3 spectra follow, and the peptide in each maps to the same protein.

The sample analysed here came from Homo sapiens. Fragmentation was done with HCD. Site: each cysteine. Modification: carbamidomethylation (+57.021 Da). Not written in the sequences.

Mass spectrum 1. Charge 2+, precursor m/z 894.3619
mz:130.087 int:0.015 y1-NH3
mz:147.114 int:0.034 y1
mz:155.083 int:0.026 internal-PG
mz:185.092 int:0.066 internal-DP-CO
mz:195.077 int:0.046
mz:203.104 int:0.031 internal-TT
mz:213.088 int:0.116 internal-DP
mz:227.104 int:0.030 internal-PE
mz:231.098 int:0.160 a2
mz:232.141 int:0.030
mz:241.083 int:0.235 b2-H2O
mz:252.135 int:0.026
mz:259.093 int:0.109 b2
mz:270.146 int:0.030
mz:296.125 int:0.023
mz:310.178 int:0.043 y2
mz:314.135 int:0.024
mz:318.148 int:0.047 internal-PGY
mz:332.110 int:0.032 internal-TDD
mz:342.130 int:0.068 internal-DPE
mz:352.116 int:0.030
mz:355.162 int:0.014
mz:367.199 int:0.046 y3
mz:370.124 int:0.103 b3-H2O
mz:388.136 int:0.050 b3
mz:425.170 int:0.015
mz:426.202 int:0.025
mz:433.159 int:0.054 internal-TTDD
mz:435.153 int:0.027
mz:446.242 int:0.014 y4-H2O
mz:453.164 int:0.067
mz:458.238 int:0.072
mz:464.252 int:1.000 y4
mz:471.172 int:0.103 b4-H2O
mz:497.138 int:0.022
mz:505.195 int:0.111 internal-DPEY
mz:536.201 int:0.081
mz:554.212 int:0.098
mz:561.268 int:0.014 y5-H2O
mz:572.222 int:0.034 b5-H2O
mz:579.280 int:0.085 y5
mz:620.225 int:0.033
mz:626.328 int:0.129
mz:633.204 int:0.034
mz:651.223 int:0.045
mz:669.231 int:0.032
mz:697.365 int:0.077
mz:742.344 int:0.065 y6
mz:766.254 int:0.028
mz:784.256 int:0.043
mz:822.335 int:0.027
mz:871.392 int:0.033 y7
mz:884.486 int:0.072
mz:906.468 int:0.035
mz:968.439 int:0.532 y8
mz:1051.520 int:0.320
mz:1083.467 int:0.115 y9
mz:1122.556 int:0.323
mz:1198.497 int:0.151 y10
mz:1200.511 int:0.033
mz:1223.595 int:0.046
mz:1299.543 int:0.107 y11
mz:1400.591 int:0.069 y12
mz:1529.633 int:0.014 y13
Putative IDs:
- EEETTDDPEYDPGYK - confident

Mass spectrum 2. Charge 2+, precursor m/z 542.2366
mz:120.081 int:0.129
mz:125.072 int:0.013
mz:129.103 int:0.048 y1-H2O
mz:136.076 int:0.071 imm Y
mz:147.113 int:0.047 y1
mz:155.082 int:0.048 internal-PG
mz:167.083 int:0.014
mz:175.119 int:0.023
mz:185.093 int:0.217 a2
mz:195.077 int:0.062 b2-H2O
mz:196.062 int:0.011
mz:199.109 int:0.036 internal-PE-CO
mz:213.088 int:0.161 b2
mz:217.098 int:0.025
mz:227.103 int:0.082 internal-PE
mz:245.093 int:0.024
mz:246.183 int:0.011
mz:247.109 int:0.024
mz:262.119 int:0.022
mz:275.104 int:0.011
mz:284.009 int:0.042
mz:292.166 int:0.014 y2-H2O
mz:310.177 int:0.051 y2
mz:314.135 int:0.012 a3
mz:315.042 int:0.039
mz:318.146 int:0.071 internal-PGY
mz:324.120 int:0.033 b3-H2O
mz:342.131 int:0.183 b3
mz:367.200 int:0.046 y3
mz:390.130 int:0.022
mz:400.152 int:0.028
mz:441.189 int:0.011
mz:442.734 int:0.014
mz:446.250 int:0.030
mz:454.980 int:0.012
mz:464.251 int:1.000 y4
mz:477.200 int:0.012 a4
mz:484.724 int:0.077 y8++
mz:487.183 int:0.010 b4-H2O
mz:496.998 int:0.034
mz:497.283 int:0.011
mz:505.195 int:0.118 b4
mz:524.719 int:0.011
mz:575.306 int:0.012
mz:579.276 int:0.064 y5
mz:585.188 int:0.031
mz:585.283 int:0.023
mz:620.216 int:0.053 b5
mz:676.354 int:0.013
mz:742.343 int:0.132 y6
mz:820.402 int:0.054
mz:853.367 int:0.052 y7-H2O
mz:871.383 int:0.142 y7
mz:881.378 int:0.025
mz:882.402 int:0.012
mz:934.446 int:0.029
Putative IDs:
- DPEYDPGYK - confident

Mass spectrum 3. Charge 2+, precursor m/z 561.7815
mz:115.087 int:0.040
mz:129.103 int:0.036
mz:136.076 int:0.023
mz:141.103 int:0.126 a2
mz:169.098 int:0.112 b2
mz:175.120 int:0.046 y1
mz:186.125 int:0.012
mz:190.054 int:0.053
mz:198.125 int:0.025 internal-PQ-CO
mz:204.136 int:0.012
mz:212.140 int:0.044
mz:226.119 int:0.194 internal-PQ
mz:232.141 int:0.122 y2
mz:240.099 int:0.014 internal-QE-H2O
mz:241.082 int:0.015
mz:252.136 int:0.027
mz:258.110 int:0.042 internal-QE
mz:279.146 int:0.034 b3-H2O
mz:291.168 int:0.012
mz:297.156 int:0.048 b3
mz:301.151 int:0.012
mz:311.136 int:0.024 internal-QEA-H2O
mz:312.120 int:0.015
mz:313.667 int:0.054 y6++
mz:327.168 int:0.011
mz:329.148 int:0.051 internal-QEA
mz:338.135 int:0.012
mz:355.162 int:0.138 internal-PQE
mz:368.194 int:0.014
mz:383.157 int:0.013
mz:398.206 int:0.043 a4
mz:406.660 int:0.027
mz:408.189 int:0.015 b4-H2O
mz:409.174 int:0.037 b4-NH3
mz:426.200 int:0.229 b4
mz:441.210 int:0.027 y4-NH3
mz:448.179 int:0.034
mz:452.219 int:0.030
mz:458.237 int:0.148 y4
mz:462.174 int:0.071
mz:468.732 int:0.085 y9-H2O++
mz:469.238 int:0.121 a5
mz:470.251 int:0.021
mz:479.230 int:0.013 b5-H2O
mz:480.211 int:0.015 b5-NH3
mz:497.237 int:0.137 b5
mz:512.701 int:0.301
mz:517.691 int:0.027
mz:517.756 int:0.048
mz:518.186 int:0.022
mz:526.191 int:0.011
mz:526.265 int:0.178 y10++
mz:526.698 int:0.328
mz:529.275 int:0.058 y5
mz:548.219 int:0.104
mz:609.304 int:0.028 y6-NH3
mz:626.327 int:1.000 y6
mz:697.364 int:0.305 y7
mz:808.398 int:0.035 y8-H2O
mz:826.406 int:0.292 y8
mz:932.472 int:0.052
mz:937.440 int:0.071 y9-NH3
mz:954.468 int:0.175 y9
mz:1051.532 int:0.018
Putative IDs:
- APQEAPAPEGR - confident

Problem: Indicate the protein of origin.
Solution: Zinc finger protein 428 (ZNF428, Q96B54).

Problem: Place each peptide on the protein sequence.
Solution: EEETTDDPEYDPGYK (52-66), DPEYDPGYK (58-66), APQEAPAPEGR (119-129).

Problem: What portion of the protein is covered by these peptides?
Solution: Out of 188 residues, 26; that is 14%.